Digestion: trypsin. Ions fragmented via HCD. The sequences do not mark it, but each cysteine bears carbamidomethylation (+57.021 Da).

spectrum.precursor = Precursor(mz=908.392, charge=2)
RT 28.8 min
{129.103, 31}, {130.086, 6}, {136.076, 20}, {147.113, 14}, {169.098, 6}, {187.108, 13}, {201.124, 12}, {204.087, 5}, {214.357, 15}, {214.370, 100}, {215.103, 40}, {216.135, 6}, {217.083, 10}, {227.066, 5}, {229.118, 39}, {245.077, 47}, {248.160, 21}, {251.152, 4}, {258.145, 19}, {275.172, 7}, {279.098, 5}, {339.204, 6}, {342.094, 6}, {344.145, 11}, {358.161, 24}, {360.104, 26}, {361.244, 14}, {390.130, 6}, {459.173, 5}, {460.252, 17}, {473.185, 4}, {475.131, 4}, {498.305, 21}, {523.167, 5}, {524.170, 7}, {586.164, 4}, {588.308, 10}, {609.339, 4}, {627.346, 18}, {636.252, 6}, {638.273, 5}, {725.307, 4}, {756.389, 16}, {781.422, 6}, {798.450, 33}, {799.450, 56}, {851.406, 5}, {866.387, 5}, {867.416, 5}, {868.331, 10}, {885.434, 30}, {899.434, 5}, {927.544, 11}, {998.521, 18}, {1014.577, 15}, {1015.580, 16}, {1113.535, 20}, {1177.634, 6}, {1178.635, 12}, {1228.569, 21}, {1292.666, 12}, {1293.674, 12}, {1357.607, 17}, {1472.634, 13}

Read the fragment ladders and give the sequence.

The neutral mass is 1814.769 Da for the 2+ precursor at m/z 908.392.

y ions: C-terminus first, starting mass water plus a proton (19.018):
y1 147.113: +128.095 = K
y2 248.160: +101.047 = T
y3 361.244: +113.084 = L/I
y4 498.305: +137.061 = H
y5 627.346: +129.041 = E
y6 756.389: +129.043 = E
y7 885.434: +129.045 = E
y8 998.521: +113.087 = L/I
y9 1113.535: +115.014 = D
y10 1228.569: +115.034 = D
y11 1357.607: +129.038 = E
y12 1472.634: +115.027 = D
Last y -> MH+ (whole peptide): 343.14 = an open gap

b ions read from the N-terminal end; the starting point is a proton (1.007):
b2 215.103: +214.096 = a gap that fits D + V (order open)
b3 344.145: +129.042 = E
b4 459.173: +115.028 = D

What the steps support is [gap 214.096]EDEDDLEEEHLTK; they leave the rest open. L is written for L/I.

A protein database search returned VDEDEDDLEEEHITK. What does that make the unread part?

214.096 = VD (calculated 214.095)
Total: 1814.769 Da calculated, 1814.769 Da from the precursor.

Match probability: 0.99
Matched peaks:
129.103,y1-H2O
130.086,y1-NH3
147.113,y1
187.108,a2
215.103,b2
248.160,y2
342.094,int(DED-H2O)
344.145,b3
358.161,int(DLE)
360.104,int(DED)
361.244,y3
459.173,b4
473.185,int(EDDL)
475.131,int(DEDD)
498.305,y4
609.339,y5-H2O
627.346,y5
756.389,y6
867.416,y7-H2O
885.434,y7
998.521,y8
1113.535,y9
1228.569,y10
1357.607,y11
1472.634,y12